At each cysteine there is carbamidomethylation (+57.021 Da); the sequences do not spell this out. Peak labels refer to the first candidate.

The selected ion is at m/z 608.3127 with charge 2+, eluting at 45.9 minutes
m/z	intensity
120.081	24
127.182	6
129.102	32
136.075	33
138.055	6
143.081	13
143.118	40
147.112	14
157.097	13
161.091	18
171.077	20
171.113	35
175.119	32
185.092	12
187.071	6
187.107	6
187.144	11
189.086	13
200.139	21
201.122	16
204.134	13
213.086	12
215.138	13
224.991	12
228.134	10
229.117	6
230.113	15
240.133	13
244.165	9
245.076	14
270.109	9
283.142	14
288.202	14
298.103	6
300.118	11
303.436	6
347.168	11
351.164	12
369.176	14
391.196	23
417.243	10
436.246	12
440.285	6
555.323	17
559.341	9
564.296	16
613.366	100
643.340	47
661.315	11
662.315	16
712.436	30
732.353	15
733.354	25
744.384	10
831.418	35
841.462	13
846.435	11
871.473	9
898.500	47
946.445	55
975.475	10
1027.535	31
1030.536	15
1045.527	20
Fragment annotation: 175.119 -> y1 +R, 288.202 -> y2 +L, 417.243 -> y3 +E, 613.366 -> y5 +PV, 712.436 -> y6 +V, 841.462 -> y7 +E, 898.500 -> y8 +G, 1027.535 -> y9 +E, 189.086 -> b2 +ST, 171.077 -> b2-H2O, 300.118 -> b3-H2O, 161.091 -> a2
Candidate peptides:
#1 STEGEVPVELR (very high, 99%)
Mods: none
Calculated mass: 1214.6143 Da
Precursor mass error: -2.8 ppm
Share of listed intensity explained: 29%
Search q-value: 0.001
Neutral mass: 1214.611 Da

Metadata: Enzyme used for proteolysis: trypsin. How were the ions fragmented? By HCD.